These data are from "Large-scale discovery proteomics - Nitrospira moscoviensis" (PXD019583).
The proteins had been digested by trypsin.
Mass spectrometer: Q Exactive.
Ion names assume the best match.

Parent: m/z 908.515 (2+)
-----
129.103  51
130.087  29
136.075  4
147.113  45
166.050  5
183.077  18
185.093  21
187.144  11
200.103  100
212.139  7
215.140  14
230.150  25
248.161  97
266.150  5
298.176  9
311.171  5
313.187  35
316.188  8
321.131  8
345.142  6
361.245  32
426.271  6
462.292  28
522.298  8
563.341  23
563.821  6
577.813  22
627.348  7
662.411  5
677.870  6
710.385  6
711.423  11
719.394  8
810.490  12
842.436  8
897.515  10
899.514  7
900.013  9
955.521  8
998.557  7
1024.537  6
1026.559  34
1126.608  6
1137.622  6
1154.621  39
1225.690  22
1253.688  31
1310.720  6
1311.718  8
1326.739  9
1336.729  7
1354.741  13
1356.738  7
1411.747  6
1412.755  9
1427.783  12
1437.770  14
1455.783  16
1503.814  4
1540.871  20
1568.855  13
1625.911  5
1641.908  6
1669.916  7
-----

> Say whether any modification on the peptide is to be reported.
Negative.

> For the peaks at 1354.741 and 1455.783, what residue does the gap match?
Observed difference: 101.042. Matching residue: threonine (T). Residue mass: 101.048.

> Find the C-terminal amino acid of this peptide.
Lysine, K.

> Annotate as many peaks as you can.
147.113 → y1 +K
248.161 → y2 +T
361.245 → y3 +L
462.292 → y4 +T
563.341 → y5 +T
662.411 → y6 +V
200.103 → b2 +AQ
313.187 → b3 +I
426.271 → b4 +I
711.423 → b6 +ER
810.490 → b7 +V
897.515 → b8 +S
1026.559 → b9 +E
1154.621 → b10 +Q
577.813 → b10(2+)
1253.688 → b11 +V
627.348 → b11(2+)
1354.741 → b12 +T
677.870 → b12(2+)
1455.783 → b13 +T
1568.855 → b14 +L
1669.916 → b15 +T
129.103 → y1-H2O
130.087 → y1-NH3
230.150 → y2-H2O
183.077 → b2-NH3
1336.729 → b12-H2O
1437.770 → b13-H2O
719.394 → b13-H2O(2+)
1225.690 → a11
1326.739 → a12
1427.783 → a13
1540.871 → a14
899.514 → parent-H2O(2+)
187.144 → internal TL-CO
215.140 → internal TL
298.176 → internal TTL-H2O
316.188 → internal TTL
345.142 → internal SEQ
900.013 → parent-H2O(2+) 13C

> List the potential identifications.
AQIIERVSEQVTTLTK
Chance of being right: 0.99
Alternative assignments: none

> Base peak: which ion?
The ion b2 accounts for m/z 200.103: the first 2 residues (AQ), charge 1+.

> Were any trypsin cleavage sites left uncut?
1, namely after R6.